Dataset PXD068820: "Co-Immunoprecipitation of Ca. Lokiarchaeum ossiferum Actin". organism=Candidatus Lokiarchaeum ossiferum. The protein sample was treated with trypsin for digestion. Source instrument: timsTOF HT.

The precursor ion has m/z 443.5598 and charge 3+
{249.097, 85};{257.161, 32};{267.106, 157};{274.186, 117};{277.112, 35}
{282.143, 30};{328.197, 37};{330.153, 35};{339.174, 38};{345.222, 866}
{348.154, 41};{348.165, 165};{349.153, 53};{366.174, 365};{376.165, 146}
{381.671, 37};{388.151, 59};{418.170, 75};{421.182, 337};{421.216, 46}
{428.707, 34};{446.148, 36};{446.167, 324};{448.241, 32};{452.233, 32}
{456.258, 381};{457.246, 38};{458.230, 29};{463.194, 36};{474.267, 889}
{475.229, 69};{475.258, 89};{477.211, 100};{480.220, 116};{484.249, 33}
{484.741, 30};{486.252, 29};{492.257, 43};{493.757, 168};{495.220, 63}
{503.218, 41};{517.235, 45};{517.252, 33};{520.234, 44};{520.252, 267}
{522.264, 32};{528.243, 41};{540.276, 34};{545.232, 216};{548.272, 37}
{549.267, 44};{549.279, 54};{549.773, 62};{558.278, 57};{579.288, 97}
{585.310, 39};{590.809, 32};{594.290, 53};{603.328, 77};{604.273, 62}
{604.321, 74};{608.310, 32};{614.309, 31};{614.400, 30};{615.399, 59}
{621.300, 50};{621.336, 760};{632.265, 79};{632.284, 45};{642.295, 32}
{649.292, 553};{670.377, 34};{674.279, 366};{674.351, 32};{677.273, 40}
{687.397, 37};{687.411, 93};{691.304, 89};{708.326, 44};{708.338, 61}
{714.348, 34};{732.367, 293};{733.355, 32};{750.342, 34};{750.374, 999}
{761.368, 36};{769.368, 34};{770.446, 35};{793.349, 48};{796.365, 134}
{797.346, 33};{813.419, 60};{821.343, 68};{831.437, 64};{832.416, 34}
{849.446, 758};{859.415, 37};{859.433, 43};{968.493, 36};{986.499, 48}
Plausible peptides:
1. NVEHVEFEAVR (99%)
Error: +4.1 ppm; Share of listed intensity explained: 53%; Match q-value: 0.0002; From protein: NAD(P)H-quinone oxidoreductase subunit I, chloroplastic (NEF87_001209, A0ABY6HR14)
Peak annotations:
249.097	internal EH-H2O
257.161	y2-NH3
267.106	internal EH
274.186	y2
328.197	y3-NH3
345.222	y3
348.154	internal FEA
456.258	y4-H2O
463.194	b4-NH3
474.267	y4
480.220	b4
493.757	y8(2+)
495.220	internal EHVE
528.243	b9(2+)
549.267	y9-H2O(2+)
558.278	y9(2+)
579.288	b5
603.328	y5-H2O
621.336	y5
691.304	b6-NH3
708.326	b6
732.367	y6-H2O
733.355	y6-NH3
750.374	y6
831.437	y7-H2O
832.416	y7-NH3
849.446	y7
968.493	y8-H2O
986.499	y8